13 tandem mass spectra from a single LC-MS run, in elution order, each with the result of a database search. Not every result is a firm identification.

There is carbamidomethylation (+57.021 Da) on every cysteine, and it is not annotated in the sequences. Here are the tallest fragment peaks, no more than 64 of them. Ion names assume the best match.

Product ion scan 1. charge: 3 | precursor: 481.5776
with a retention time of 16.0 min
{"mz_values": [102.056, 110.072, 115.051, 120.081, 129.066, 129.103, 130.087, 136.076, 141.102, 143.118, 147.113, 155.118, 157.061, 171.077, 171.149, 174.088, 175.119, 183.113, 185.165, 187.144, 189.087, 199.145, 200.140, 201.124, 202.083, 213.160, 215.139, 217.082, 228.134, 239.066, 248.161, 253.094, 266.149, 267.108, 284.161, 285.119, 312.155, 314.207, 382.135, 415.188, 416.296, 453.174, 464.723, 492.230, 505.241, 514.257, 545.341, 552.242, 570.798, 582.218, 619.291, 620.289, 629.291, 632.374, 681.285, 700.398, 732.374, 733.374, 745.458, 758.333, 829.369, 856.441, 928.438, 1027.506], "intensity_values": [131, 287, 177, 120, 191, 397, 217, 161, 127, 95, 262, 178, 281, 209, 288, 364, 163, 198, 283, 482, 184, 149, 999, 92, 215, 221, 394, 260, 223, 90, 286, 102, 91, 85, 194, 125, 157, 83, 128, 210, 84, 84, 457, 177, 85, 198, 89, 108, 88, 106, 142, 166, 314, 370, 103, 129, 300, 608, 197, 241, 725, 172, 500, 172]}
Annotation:
ion	m/z
b6 13C	733.374
y1-H2O	129.103
b6	732.374
y2	248.161
y1	147.113
y1-NH3	130.087
b4-H2O	514.257
y4	492.230
imm(E)	102.056
imm(F)	120.081
Rank 1: NFNRTVFAEDTK isolated at M+1
How sure: very low
Could also be: NSSPEPQALTPSSK, very low
The evidence is split between these peptides.

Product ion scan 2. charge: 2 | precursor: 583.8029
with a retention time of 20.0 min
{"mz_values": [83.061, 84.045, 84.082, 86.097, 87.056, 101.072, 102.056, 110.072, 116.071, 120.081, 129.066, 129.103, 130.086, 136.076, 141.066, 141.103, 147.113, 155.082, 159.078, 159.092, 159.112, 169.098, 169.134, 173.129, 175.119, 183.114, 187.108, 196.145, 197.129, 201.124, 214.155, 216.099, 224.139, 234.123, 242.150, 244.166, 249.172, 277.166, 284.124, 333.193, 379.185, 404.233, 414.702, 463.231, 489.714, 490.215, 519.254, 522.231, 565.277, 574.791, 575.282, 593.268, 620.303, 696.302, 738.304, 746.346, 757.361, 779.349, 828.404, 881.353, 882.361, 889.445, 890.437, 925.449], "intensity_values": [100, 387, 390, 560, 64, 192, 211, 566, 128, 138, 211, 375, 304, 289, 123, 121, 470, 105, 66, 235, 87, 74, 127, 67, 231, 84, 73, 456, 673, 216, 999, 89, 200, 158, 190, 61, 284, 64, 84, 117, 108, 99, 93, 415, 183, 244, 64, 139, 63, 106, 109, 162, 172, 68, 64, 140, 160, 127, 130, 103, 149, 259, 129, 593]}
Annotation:
ion	m/z
a2	214.155
y8	925.449
imm(H)	110.072
imm(L/I)	86.097
y1	147.113
y8 2+	463.231
imm(K-NH3)	84.082
imm(Q-NH3)	84.045
y1-H2O	129.103
y1-NH3	130.086
imm(W)	159.092
b2-H2O	224.139
a1	101.072
b2	242.150
y5	620.303
internal PAHTDA	593.268
y6	757.361
b7-NH3	746.346
internal PAHTD	522.231
y7	828.404
internal PA-CO	141.103
y2	333.193
prec-NH3 2+	575.282
y6 2+	379.185
prec-H2O 2+	574.791
y3	404.233
y7 2+	414.702
internal PA	169.098
y4	519.254
Rank 1: QLPAHTDAWK
How sure: high
Could also be: none

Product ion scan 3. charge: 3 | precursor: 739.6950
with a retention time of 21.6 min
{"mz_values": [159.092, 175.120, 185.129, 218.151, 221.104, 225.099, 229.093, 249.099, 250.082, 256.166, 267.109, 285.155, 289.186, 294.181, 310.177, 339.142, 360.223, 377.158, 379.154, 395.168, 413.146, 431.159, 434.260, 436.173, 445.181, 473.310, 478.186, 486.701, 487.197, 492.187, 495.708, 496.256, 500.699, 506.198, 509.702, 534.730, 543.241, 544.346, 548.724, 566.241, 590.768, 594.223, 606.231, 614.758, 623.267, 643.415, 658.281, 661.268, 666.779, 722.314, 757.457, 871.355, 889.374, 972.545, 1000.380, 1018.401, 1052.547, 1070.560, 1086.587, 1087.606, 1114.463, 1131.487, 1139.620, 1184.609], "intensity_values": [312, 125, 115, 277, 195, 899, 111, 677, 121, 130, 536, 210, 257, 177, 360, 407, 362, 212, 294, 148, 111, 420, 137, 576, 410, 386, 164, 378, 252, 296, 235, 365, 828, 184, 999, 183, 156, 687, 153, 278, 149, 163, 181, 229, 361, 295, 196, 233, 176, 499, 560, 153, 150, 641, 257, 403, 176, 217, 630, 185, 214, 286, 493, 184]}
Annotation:
ion	m/z
b8 2+	509.702
b8-H2O 2+	500.699
y6	544.346
b2-H2O	249.099
y10	972.545
y11	1086.587
b7-H2O 2+	436.173
y8	757.457
b2	267.109
b7 2+	445.181
b8	1018.401
y5	473.310
y4	360.223
b10 2+	623.267
y7	643.415
b6-H2O 2+	379.154
b9	1131.487
b9 2+	566.241
y2	218.151
y3	289.186
b8-H2O	1000.380
b5	661.268
b10-NH3 2+	614.758
b9-NH3	1114.463
b3-H2O	377.158
internal NVA	285.155
b4-H2O	506.198
b11 2+	666.779
b7-H2O	871.355
b3	395.168
internal ALA	256.166
internal AL	185.129
internal NN	229.093
Rank 1: EHQEHNNELNSQNVALAAAK
How sure: high
Could also be: none

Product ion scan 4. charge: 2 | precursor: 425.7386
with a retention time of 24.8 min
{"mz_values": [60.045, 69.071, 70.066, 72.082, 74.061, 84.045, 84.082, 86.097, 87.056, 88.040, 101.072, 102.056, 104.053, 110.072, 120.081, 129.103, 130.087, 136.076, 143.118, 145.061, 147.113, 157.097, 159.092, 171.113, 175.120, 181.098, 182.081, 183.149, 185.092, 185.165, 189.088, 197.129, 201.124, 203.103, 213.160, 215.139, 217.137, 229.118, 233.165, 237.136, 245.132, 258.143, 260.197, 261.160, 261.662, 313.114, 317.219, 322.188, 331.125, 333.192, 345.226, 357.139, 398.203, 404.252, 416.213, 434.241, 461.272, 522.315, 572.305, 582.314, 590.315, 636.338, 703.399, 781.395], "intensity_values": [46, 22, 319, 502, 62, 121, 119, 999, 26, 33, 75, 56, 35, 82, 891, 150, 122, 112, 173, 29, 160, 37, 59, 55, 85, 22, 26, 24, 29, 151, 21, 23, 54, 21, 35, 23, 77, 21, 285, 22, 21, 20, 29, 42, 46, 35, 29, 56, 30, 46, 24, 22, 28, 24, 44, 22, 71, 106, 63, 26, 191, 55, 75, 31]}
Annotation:
ion	m/z
imm(L/I)	86.097
imm(F)	120.081
a2	233.165
y6	590.315
internal GI-CO	143.118
y1	147.113
y1-H2O	129.103
y1-NH3	130.087
imm(E-H2O)	84.045
imm(K-NH3)	84.082
y7	703.399
y5	461.272
y6-H2O	572.305
imm(E)	102.056
internal GI	171.113
imm(S)	60.045
b2	261.160
internal EGSG	331.125
y2	260.197
internal GS	145.061
y3	317.219
y4	404.252
internal SGI	258.143
Rank 1: FLEGSGIK
How sure: high
Could also be: none

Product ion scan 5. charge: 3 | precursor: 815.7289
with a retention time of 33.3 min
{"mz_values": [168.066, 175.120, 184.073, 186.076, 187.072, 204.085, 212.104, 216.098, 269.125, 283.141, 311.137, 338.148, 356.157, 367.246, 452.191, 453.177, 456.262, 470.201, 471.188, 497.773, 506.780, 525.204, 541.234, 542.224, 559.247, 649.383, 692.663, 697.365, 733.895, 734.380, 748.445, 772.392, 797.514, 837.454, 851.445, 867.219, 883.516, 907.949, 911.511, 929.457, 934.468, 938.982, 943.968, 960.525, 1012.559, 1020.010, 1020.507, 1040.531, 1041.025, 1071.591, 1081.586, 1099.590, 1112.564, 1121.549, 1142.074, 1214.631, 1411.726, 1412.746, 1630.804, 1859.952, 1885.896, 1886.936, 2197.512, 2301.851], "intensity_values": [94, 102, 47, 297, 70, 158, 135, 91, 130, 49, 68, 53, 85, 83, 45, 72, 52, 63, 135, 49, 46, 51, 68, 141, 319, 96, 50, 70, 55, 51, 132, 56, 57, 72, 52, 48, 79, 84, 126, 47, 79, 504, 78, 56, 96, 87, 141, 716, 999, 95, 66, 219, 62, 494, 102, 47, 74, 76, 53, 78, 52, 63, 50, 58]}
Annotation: -
Rank 1: no confident match

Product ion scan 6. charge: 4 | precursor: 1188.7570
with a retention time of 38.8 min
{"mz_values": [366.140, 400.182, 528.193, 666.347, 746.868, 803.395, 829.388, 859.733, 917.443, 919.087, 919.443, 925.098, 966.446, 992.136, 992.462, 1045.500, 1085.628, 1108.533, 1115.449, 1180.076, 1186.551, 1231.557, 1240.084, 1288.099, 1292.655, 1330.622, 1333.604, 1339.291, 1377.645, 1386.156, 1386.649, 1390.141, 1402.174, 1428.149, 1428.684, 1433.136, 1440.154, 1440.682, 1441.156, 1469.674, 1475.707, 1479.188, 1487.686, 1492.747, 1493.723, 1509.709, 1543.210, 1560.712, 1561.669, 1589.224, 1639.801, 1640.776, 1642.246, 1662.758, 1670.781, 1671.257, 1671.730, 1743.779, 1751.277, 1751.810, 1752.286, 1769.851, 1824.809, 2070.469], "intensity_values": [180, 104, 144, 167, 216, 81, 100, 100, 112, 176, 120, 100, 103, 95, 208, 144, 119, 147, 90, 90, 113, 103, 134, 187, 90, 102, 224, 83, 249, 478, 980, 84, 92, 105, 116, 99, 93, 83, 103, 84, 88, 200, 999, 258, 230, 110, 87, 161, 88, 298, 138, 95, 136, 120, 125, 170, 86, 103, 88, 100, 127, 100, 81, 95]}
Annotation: -
Rank 1: no peptide assigned

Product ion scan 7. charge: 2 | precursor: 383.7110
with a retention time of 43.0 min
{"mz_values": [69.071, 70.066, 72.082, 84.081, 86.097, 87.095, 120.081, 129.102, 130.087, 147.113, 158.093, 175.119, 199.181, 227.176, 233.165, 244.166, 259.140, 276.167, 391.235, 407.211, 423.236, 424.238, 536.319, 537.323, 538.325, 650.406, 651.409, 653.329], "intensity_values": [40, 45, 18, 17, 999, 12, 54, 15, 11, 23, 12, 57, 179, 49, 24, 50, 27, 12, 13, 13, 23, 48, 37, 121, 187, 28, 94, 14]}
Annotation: -
Rank 1: unassigned

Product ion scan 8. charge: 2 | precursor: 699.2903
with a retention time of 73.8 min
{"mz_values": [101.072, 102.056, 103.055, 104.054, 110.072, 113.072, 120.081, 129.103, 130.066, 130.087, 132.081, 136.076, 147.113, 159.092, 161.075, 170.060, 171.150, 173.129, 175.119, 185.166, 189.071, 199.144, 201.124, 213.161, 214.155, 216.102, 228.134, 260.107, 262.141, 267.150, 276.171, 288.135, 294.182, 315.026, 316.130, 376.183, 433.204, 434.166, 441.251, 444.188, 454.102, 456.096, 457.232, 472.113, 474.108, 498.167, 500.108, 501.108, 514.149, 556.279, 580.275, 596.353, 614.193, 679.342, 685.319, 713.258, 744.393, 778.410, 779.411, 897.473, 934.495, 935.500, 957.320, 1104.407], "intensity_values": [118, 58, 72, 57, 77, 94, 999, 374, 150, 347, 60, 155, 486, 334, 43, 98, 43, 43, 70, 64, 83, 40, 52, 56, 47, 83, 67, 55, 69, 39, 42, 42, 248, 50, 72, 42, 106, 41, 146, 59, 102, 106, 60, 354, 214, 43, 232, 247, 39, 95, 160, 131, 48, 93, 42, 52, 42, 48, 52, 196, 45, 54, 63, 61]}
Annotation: -
Rank 1: unidentified
A peptide near this m/z would explain some peaks: GMAMNLDVDNVGVVVFGNDK/3 at m/z 698.67, with y1 147.113, b2 189.071, b3 260.107, y2 262.141, y3 376.183, y4 433.204, y5 580.275, y6 679.342, y7 778.410, y9 934.495

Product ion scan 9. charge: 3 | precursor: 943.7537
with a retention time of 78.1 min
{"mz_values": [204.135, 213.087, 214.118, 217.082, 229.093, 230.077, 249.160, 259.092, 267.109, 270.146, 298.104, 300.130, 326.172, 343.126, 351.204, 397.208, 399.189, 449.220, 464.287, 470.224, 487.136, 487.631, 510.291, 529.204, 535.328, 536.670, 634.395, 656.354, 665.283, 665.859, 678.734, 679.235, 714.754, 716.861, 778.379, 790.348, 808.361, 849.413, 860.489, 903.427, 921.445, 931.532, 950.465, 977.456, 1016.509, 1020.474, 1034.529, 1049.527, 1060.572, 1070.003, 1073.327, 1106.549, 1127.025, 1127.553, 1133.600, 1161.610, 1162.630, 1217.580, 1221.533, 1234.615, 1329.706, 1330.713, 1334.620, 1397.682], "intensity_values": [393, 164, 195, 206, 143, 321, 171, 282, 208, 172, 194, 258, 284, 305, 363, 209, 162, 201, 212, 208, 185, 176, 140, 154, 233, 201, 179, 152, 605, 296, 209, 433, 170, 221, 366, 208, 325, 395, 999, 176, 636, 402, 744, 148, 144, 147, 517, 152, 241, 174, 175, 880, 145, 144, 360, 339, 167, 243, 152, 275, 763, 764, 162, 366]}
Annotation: -
Rank 1: no confident match

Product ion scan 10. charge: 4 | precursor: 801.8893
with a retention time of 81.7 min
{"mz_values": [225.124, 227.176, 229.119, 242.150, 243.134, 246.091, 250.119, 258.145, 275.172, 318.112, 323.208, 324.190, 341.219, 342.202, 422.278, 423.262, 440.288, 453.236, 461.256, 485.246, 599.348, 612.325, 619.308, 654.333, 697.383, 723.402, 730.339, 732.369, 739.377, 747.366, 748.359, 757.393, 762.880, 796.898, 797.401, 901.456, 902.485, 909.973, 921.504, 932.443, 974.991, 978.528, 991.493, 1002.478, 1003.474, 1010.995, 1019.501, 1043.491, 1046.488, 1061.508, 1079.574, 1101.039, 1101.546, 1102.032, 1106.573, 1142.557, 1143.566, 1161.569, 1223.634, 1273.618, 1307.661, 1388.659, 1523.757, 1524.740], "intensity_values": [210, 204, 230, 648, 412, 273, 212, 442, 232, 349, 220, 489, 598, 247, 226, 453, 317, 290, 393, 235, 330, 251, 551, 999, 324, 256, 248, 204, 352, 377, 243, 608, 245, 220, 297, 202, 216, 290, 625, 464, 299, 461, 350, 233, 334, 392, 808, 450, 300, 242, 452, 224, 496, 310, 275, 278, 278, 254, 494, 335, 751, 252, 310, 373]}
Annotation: -
Rank 1: not identified

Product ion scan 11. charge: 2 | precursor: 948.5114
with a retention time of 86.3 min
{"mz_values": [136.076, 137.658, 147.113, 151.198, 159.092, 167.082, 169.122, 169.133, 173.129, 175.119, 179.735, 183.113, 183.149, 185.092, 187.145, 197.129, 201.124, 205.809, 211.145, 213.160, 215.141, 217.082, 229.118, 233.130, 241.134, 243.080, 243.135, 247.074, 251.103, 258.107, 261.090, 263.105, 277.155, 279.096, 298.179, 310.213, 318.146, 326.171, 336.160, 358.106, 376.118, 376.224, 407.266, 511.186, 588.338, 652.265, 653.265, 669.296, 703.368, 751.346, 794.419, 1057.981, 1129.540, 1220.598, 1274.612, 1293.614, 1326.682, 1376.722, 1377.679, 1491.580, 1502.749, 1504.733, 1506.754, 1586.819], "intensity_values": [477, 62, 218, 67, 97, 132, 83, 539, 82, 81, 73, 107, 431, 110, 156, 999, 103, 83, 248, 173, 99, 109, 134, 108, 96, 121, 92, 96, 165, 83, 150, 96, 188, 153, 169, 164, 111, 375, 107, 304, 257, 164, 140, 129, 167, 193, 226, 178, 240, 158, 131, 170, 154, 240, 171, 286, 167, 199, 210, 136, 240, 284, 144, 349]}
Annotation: -
Rank 1: none found

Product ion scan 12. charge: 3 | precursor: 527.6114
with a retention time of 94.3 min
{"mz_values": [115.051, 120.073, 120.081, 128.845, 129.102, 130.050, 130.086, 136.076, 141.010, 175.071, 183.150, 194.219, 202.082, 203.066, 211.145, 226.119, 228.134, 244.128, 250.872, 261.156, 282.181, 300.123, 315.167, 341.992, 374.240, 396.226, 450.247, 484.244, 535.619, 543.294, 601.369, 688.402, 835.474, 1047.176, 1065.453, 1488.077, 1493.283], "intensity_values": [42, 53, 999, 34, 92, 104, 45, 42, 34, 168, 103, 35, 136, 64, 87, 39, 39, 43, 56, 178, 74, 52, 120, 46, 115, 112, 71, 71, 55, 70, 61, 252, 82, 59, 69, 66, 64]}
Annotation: -
Rank 1: none found

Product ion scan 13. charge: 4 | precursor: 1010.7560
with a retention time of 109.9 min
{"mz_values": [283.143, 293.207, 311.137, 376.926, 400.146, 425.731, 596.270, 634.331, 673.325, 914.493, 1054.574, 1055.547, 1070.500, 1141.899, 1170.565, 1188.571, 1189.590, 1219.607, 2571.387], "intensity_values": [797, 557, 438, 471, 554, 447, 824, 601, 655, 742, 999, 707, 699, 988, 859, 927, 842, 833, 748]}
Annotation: -
Rank 1: no confident match

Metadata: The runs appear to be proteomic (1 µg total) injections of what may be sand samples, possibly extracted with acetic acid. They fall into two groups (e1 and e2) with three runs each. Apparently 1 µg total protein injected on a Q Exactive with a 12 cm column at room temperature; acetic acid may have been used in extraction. Cleaved with trypsin. Which fragmentation method? HCD.